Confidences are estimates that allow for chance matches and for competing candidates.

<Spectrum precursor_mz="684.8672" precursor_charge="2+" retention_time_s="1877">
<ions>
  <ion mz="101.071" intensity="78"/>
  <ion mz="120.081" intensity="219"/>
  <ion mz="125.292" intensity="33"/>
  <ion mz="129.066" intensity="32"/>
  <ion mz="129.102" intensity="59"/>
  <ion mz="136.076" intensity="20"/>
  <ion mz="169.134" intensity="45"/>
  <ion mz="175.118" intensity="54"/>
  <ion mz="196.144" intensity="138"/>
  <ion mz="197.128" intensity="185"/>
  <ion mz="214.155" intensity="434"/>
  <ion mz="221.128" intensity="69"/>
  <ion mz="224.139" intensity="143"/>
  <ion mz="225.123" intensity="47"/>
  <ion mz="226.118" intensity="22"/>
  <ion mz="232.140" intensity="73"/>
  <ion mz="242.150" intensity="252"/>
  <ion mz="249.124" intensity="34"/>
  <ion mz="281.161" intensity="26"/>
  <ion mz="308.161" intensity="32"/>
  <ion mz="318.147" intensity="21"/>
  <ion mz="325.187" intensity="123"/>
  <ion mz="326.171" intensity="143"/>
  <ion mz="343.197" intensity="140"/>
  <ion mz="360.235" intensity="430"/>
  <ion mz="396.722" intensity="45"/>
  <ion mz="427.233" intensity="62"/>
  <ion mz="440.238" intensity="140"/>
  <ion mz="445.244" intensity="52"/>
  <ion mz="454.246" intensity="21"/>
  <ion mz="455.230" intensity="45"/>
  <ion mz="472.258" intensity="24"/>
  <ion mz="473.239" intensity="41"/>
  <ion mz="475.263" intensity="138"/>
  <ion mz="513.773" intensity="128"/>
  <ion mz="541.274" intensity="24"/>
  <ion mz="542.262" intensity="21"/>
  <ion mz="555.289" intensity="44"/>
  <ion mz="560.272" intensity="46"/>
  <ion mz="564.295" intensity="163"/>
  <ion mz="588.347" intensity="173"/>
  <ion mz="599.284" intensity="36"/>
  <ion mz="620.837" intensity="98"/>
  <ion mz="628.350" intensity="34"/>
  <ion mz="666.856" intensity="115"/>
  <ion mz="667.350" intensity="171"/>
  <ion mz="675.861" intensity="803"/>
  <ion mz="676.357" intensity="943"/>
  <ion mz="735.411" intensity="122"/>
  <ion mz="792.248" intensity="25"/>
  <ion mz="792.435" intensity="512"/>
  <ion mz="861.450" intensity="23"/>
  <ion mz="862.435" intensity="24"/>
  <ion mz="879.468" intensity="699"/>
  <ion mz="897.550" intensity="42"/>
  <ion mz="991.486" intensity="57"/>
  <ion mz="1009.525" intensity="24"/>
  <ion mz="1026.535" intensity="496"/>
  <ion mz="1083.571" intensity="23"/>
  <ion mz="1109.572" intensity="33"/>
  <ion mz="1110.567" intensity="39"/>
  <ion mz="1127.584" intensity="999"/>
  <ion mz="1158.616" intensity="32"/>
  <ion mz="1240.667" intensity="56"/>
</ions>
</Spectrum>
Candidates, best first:
1) QLTFSGFLDKGR [secure, 99%]
Intensity explained: 86% | Bonds covered: 11 of 11 | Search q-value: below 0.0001 | From protein: AsmA-like C-terminal domain-containing protein (Amuc_1639, B2UM15) | Residues: 264-275 | Protein's organism: Akkermansia muciniphila | Measured neutral mass: 1367.720 Da | Residues whose order the peaks leave open: none
Ions assigned:
101.071 → a1
120.081 → immonium F
175.118 → y1
214.155 → a2
221.128 → int. TF-28
224.139 → b2-18
225.123 → b2-17
232.140 → y2
242.150 → b2
249.124 → int. TF
325.187 → b3-18
326.171 → b3-17
343.197 → b3
360.235 → y3
396.722 → y7^2
440.238 → y8^2
472.258 → b4-18
473.239 → b4-17
475.263 → y4
513.773 → y9^2
555.289 → y10-18^2
560.272 → b5-17
564.295 → y10^2
588.347 → y5
620.837 → y11^2
675.861 → prec-18^2
676.357 → prec-17^2
735.411 → y6
792.435 → y7
861.450 → y8-18
862.435 → y8-17
879.468 → y8
991.486 → b9-18
1026.535 → y9
1109.572 → y10-18
1110.567 → y10-17
1127.584 → y10
1240.667 → y11

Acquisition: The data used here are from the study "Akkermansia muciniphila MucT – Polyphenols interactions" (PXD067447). The sample derives from Akkermansia muciniphila ATCC BAA-835. Recorded for this sample: strain: MucT (ATCC BAA-835); material: cells; medium: basal medium; treatment: vehicle control; time: 21 h. The protease here was trypsin. Fragmentation by HCD; spectra measured on Orbitrap Exploris 480.